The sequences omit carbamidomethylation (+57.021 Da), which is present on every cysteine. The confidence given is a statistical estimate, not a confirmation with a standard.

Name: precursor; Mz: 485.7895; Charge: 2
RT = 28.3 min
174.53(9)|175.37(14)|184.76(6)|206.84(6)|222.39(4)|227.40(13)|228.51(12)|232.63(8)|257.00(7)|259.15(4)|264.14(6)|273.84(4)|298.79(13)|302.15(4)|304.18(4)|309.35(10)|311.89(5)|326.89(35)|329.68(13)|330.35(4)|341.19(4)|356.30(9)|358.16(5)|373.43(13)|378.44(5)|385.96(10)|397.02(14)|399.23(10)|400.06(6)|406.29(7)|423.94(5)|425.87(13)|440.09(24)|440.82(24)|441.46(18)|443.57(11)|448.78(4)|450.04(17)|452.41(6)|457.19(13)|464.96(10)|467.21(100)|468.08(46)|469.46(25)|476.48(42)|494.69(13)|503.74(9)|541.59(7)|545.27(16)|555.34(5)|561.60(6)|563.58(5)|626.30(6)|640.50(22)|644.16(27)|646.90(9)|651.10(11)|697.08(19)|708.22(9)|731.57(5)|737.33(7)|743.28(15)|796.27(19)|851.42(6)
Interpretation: GGLVVDVGVR, probability 0.99
Mods: none
Molecular formula: C42H75N13O13
Monoisotopic mass: 969.5607 Da
Precursor error: +3.8 ppm
Matched intensity: 24%
Protein's organism: Trichococcus patagoniensis
Observed mass: 969.564 Da
Residues whose order the peaks leave open: G2-L3, D6-G8
Fragment annotation: 257.00 y2-NH3; 273.84 y2; 326.89 b4; 457.19 y9^2; 476.48 precursor-H2O^2; 545.27 y5; 626.30 y6-H2O; 644.16 y6; 697.08 b8; 743.28 y7; 796.27 b9

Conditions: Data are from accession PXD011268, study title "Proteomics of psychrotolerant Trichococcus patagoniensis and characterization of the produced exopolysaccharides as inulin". Species: Trichococcus patagoniensis. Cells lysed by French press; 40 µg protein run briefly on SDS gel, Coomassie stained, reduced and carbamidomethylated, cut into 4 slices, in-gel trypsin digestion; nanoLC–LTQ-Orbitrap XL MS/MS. Protein cleavage by trypsin. Frag. method: CID. Low-resolution MS/MS; allow 0.5 m/z on fragment masses.